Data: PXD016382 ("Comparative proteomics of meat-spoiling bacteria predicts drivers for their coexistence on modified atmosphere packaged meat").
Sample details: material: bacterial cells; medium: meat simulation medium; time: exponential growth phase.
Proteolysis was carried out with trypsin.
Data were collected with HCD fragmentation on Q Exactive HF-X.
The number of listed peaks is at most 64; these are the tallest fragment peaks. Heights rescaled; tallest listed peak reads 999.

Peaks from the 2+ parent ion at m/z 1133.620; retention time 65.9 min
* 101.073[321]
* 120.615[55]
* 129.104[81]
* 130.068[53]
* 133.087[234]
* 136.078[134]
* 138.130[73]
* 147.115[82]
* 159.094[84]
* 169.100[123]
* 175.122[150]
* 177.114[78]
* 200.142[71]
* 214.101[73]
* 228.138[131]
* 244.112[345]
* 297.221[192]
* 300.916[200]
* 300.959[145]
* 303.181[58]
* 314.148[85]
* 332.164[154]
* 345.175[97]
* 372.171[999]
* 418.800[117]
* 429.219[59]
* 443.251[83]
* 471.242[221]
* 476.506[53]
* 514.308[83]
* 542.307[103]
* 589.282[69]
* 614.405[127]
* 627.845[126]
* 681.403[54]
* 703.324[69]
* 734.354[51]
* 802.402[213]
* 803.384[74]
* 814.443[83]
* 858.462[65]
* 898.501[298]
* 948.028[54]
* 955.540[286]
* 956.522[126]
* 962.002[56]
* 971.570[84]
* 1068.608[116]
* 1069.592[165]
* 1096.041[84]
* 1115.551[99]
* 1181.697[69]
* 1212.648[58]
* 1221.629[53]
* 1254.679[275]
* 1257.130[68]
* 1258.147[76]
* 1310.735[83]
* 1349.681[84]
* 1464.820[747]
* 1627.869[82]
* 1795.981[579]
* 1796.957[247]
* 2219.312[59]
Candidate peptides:
1. GWQVPAYPLPADLEDVLVQR, probability 0.90
PTMs: none; Calculated mass: 2265.1794 Da; Intensity explained: 60%; Protein: Glutamate decarboxylase (RAK27_01765, A0AAW9K1S3); Position in protein: 402-421; Residues the ladder does not order: G1-W2, P5-A6, P8-L9, P10-D12, E14-D15, V16-V18
Annotation:
ion	m/z
b(3)	372.171
y(13)	1464.820
y(16)	1795.981
b(2)	244.112
immonium Q	101.073
y(16) 2+	898.501
y(11)	1254.679
b(4)	471.242
b(7)	802.402
int PAY	332.164
y(1)	175.122
immonium Y	136.078
int QV	228.138
y(5)	614.405
y(11) 2+	627.845
int PA	169.100
int PAYPL	542.307
immonium W	159.094
y(8)	971.570
y(14) 2+	814.443
y(14)	1627.869
int QV-CO	200.142
y(7)	858.462
int PAYP	429.219
y(2)	303.181
y(17) 2+	948.028